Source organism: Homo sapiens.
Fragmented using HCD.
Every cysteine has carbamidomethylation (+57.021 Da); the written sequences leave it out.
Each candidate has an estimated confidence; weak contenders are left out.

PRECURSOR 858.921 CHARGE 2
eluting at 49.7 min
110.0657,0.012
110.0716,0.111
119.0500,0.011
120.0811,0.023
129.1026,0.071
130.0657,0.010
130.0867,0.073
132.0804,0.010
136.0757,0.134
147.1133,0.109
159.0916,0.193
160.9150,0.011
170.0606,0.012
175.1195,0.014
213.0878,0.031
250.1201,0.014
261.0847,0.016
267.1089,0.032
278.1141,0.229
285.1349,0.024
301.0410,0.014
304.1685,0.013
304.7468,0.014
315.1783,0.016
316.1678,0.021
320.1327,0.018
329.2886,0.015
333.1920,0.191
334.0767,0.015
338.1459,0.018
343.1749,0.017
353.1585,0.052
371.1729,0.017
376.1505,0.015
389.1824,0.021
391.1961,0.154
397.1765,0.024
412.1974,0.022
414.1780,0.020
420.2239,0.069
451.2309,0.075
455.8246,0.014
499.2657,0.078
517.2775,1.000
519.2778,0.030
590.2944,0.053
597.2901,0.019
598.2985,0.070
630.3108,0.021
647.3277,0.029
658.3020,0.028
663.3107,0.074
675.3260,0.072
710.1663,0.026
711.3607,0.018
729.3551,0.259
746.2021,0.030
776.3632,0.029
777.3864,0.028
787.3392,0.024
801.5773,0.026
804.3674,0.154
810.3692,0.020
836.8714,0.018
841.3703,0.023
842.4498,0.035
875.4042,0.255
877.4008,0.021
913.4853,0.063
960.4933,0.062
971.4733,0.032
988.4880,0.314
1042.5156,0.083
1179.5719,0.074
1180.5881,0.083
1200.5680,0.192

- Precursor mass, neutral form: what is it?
  1715.827 Da = 2 × (m/z − 1.00728).

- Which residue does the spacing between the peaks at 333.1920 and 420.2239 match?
  Observed difference: 87.0319. Matching residue: serine (S). Residue mass: 87.0320.

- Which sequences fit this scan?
  YNLFHEAIPDPSWK - 99%

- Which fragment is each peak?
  {"y1 +K": 147.11, "y2 +W": 333.19, "y3 +S": 420.22, "y4 +P": 517.28, "y6 +PD": 729.36, "y7 +I": 842.45, "y8 +A": 913.49, "y9 +E": 1042.52, "y10 +H": 1179.57, "y10 2+": 590.29, "y13 2+ +NLF": 777.39, "b2 +YN": 278.11, "b3 +L": 391.20, "b5 +FH": 675.33, "b6 +E": 804.37, "b7 +A": 875.40, "b8 +I": 988.49, "b10 +PD": 1200.57, "y1-H2O": 129.10, "y1-NH3": 130.09, "y2-NH3": 316.17, "y4-H2O": 499.27, "y12-H2O 2+": 711.36, "b2-NH3": 261.08, "b5-NH3": 658.30, "b6-NH3": 787.34, "b8-NH3": 971.47, "a2": 250.12, "a5": 647.33, "a8": 960.49, "int. PD": 213.09, "int. HE": 267.11, "int. FH": 285.13, "int. HEA-H2O": 320.13, "int. HEA": 338.15, "int. PSW-H2O": 353.16, "int. PSW": 371.17, "int. FHE": 414.18, "int. HEAI": 451.23, "imm(H)": 110.07, "imm(F)": 120.08, "imm(Y)": 136.08, "imm(W)": 159.09}

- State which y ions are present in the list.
  y1, y2, y3, y4, y6, y7, y8, y9, y10 and y13.